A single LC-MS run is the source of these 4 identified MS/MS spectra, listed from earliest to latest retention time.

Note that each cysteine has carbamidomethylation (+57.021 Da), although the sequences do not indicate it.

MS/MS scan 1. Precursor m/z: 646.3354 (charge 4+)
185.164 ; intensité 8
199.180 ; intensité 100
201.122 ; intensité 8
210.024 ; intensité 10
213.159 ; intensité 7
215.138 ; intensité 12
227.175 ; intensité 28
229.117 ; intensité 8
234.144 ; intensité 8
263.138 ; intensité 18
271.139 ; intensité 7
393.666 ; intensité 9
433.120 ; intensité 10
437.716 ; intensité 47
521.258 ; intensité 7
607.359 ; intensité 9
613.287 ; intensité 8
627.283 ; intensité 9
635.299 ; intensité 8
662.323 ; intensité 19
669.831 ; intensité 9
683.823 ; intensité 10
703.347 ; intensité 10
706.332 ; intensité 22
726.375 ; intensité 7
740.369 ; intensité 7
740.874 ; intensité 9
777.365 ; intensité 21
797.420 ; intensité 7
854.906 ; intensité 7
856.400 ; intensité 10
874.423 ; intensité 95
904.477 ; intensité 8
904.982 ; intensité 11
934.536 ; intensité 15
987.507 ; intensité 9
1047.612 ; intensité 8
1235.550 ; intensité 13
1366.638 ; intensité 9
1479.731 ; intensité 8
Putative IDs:
- ICCDILDVLDKHLIPAANTGESK	0.90
Annotation: 234.144 = y2 | 437.716 = y9^2 | 521.258 = y5 | 635.299 = y6 | 706.332 = y7 | 777.365 = y8 | 797.420 = y15^2 | 874.423 = y9 | 904.477 = y17^2 | 904.982 = y17^2 13C | 987.507 = y10

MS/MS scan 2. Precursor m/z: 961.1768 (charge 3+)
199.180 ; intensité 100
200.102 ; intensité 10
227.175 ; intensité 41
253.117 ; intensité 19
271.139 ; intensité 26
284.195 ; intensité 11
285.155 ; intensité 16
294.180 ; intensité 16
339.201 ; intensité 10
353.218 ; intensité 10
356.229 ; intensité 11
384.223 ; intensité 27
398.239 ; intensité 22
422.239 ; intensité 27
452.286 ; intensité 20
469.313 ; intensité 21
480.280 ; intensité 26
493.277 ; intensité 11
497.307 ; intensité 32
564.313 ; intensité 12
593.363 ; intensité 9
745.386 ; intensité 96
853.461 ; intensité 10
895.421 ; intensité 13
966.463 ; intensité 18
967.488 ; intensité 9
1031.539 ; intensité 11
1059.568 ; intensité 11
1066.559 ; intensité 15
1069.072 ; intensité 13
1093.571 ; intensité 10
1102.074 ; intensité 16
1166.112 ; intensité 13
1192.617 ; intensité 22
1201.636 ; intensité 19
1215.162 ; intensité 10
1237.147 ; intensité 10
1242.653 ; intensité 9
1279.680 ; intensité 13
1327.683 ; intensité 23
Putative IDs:
- LLGNVLVCVLAHHFGKEFTPPVQAAY at M+1	0.90
Annotation: 199.180 = a2 | 200.102 = QA internal | 227.175 = b2 | 253.117 = y2 | 271.139 = GNV internal | 284.195 = b3 | 285.155 = LGN internal | 294.180 = PPV internal | 384.223 = LGNV internal | 398.239 = b4 | 422.239 = PPVQ internal | 469.313 = a5 | 480.280 = b5-NH3 | 493.277 = PPVQA internal | 497.307 = b5 | 564.313 = PPVQAA internal | 593.363 = b6-NH3 | 745.386 = y7 | 1059.568 = b19-H2O^2 | 1192.617 = y21^2 | 1215.162 = b22^2 | 1327.683 = y24^2

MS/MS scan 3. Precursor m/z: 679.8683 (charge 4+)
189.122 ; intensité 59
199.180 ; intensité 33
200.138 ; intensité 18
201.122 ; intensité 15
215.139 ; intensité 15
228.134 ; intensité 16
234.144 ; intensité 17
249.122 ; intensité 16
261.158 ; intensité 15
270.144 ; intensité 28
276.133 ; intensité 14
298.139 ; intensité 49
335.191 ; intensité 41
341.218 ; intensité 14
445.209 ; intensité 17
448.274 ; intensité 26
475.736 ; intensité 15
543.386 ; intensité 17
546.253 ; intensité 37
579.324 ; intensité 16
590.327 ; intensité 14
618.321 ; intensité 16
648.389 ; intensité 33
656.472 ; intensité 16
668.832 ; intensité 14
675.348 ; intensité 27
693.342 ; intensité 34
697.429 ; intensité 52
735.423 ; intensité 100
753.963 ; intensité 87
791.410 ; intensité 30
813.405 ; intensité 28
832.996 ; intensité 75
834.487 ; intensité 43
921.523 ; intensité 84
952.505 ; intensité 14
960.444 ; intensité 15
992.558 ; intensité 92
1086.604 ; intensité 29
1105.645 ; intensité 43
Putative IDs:
- PAEFTPAVHASLDKFLASVSTVLTSK	0.99
Annotation: 201.122 = SL internal | 215.139 = LT internal | 234.144 = y2 | 249.122 = FT internal | 261.158 = FL internal | 270.144 = a3 | 298.139 = b3 | 335.191 = y3 | 445.209 = b4 | 448.274 = y4 | 475.736 = b9^2 | 546.253 = b5 | 648.389 = y6 | 668.832 = b13^2 | 735.423 = y7 | 813.405 = b8 | 834.487 = y8 | 921.523 = y9 | 992.558 = y10 | 1105.645 = y11

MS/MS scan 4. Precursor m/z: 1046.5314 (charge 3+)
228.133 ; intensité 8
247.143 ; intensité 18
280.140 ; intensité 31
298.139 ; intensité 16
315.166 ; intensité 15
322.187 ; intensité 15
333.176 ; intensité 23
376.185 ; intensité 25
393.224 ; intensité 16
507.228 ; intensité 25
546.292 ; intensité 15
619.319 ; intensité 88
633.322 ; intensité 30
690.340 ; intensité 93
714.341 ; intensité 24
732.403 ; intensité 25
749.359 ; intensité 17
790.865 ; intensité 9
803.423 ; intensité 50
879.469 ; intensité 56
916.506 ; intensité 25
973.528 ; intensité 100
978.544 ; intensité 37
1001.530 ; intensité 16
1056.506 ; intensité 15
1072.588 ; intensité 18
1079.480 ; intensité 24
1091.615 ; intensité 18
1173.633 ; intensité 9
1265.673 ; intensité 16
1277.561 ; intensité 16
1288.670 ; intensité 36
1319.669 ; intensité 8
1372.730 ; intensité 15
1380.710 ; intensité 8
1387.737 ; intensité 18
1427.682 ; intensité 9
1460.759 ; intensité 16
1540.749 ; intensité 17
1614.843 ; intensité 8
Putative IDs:
- AIGNKGADQAELEEIAFDSSLVFIPAEFR	0.90
Annotation: 298.139 = PAE internal | 322.187 = y2 | 619.319 = y5 | 732.403 = y6 | 879.469 = y7 | 978.544 = y8 | 1091.615 = y9 | 1380.710 = y12

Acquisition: This sample is of Homo sapiens origin. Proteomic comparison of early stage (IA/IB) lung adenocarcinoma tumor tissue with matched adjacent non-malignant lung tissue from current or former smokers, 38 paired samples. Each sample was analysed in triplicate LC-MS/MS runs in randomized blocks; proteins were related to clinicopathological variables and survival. Conditions of this sample: material: lung tissue; clinical group: adjacent non-malignant lung tissue; method: nanoLC-MS/MS, Q Exactive Plus, data-dependent, label-free. Fragmentation was carried out by HCD.